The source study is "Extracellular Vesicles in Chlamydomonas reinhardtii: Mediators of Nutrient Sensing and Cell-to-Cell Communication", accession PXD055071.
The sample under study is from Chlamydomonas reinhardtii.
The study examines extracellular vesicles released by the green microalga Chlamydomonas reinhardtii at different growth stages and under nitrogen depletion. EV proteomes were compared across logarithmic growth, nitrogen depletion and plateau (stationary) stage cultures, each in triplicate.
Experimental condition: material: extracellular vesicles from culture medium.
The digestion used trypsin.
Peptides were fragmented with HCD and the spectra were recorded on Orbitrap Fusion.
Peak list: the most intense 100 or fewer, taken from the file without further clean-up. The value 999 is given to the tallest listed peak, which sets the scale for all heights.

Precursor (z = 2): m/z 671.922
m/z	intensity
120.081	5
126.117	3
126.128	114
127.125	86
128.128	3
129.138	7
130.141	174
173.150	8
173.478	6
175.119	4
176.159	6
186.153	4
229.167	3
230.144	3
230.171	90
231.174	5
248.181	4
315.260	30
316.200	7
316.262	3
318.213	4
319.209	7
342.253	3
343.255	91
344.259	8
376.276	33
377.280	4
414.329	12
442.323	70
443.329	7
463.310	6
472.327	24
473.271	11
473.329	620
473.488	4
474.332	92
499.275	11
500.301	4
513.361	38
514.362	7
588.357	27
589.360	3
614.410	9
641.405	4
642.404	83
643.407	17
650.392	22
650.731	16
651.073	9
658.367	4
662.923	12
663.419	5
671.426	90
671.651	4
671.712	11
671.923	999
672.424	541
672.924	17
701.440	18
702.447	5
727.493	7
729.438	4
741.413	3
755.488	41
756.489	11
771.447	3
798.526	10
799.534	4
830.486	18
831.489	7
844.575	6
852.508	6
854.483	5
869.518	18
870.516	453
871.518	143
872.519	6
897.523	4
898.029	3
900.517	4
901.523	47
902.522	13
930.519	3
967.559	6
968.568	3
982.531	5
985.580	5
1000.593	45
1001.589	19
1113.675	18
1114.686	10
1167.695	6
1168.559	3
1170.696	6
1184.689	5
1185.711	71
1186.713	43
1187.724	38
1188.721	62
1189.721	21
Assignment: [+229.1629]-LVAEIDPK[+229.1629]
Confidence: 99%
Close rivals: none found
Molecular formula: C56[13C]8H109N11[15N]2O17; Monoisotopic mass: 1341.8273 Da; Cleavages seen: 7 of 7; From protein: Tr-type G domain-containing protein (CHLRE_06g284750v5, A0A2K3DPW5); Taxon: Chlamydomonas reinhardtii
Peak assignments:
- reporter ion, 126.117
- reporter ion, 126.128
- reporter ion, 127.125
- reporter ion, 128.128
- reporter ion, 129.138
- reporter ion, 130.141
- whole tag, 230.171
- whole tag isotope, 231.174
- a_1, 315.260
- a_1 isotope, 316.262
- b_1, 343.255
- b_1 isotope, 344.259
- y_1, 376.276
- y_1 isotope, 377.280
- a_2, 414.329
- b_2, 442.323
- b_2 isotope, 443.329
- y_2, 473.329
- y_2 isotope, 474.332
- b_3, 513.361
- b_3 isotope, 514.362
- y_3, 588.357
- y_3 isotope, 589.360
- a_4, 614.410
- b_4, 642.404
- b_4 isotope, 643.407
- prec-H2O²⁺, 662.923
- prec-H2O²⁺ isotope, 663.419
- prec²⁺, 671.923
- prec²⁺ isotope, 672.424
- prec²⁺ 2nd isotope, 672.924
- y_4, 701.440
- y_4 isotope, 702.447
- a_5, 727.493
- b_5, 755.488
- b_5 isotope, 756.489
- y_5, 830.486
- y_5 isotope, 831.489
- b_6-H2O, 852.508
- b_6, 870.516
- b_6 isotope, 871.518
- b_6 2nd isotope, 872.519
- y_6, 901.523
- y_6 isotope, 902.522
- b_7, 967.559
- b_7 isotope, 968.568
- y_7, 1000.593
- y_7 isotope, 1001.589